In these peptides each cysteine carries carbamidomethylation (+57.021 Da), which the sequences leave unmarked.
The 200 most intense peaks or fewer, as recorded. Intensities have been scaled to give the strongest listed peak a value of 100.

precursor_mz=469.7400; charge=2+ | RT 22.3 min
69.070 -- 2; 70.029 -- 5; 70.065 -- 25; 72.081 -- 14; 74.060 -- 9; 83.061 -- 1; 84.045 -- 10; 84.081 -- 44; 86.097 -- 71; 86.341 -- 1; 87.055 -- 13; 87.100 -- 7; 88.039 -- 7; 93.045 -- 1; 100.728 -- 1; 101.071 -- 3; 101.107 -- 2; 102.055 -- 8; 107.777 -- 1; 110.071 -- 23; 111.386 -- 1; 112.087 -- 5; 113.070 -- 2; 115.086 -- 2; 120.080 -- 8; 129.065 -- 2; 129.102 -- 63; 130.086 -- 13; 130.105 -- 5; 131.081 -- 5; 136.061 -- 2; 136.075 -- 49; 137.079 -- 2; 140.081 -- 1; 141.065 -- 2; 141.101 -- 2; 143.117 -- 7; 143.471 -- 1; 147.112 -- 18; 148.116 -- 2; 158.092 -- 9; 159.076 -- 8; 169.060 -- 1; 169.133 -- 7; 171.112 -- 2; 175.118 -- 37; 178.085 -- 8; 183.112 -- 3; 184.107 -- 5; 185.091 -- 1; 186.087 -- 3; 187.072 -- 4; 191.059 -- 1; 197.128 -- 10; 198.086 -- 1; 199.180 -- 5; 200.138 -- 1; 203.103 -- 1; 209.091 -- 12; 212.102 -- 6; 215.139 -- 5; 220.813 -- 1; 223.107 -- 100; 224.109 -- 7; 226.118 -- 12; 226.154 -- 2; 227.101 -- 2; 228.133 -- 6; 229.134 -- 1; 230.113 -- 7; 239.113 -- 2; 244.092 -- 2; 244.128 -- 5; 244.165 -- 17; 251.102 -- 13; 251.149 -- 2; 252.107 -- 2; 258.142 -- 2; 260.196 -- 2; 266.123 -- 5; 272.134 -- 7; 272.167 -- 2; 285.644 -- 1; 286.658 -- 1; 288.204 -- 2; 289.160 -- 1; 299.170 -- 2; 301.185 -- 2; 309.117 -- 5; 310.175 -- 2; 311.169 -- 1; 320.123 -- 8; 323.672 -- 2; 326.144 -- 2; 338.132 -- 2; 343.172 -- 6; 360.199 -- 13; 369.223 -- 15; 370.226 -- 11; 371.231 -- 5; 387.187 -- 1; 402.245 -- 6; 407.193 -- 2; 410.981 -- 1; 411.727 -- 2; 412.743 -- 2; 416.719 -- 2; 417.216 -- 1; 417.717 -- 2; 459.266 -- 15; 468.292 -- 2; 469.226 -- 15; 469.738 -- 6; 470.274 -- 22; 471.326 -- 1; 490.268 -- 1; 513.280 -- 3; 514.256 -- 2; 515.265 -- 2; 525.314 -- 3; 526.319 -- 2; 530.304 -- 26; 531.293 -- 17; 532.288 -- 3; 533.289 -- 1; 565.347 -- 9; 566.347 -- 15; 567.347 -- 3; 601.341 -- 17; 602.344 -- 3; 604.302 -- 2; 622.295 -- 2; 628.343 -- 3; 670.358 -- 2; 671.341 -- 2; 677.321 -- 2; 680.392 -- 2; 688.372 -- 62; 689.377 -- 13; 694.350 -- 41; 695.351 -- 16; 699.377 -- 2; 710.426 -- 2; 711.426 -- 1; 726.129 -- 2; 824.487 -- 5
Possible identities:
1) SYSAAVANR, 99%
Mods: none; Monoisotopic mass: 937.4617 Da; Intensity explained: 38%; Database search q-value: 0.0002; Source protein: MTMR3_4 (MEDL_44462, A0A8S3TDW6); Residues the ladder does not order: S1-Y2
Matched peaks: [(72.08, "Imm-V"), (87.06, "Imm-N"), (112.09, "Imm-R-NH3"), (136.08, "Imm-Y"), (137.08, "Imm-Y 13C"), (158.09, "y1-NH3"), (175.12, "y1"), (212.10, "SAA-H2O internal"), (223.11, "a2"), (224.11, "a2 13C"), (230.11, "SAA internal"), (251.10, "b2"), (252.11, "b2 13C"), (272.13, "y2-NH3"), (289.16, "y2"), (320.12, "b3-H2O"), (338.13, "b3"), (343.17, "y3-NH3"), (360.20, "y3"), (459.27, "y4"), (469.74, "precursor++"), (513.28, "y5-NH3"), (530.30, "y5"), (601.34, "y6"), (602.34, "y6 13C"), (670.36, "y7-H2O"), (671.34, "y7-NH3"), (688.37, "y7"), (689.38, "y7 13C")]

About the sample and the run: Sample origin: Mytilus edulis. Sample conditions: material: digestive gland mitochondria; extract: phosphoprotein enrichment; treatment: normoxic control. Proteins were cut into peptides with trypsin. What were the spectra measured on? Q Exactive.